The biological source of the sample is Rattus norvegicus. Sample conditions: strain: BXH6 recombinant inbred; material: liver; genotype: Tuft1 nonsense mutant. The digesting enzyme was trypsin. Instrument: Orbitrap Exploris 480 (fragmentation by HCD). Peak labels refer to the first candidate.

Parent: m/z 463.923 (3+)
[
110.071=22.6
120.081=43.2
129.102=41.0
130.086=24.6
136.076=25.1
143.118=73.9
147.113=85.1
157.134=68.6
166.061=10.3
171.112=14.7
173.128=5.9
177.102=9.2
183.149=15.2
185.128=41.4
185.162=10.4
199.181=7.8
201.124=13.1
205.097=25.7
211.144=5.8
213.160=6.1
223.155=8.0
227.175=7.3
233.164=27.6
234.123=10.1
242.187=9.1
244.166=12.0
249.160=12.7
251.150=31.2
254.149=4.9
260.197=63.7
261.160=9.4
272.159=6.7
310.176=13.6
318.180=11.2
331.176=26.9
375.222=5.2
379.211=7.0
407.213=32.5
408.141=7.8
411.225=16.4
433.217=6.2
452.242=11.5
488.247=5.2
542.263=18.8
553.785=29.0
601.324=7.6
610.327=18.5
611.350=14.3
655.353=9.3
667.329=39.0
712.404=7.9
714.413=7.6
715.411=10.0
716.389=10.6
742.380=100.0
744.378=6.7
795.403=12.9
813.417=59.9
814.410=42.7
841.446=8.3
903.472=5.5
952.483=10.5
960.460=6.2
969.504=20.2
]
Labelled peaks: 110.071 Imm-H, 120.081 Imm-F, 129.102 y1-H2O, 130.086 y1-NH3, 143.118 a2, 147.113 y1, 171.112 b2, 242.187 y2-H2O, 260.197 y2, 379.211 int. LHQ, 553.785 y9++, 601.324 y10-H2O++, 610.327 y10++, 611.350 y5, 712.404 y6, 841.446 y7, 952.483 y8-NH3, 969.504 y8
Peptide call: AVLHQETGFFLK (prob. 0.99)
Modified residues: none
Calculated mass: 1388.7452 Da
Share of listed intensity explained: 37%
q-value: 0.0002
Precursor neutral mass: 1388.747 Da
Order not fixed by the main ion series: A1-V2, G8-F10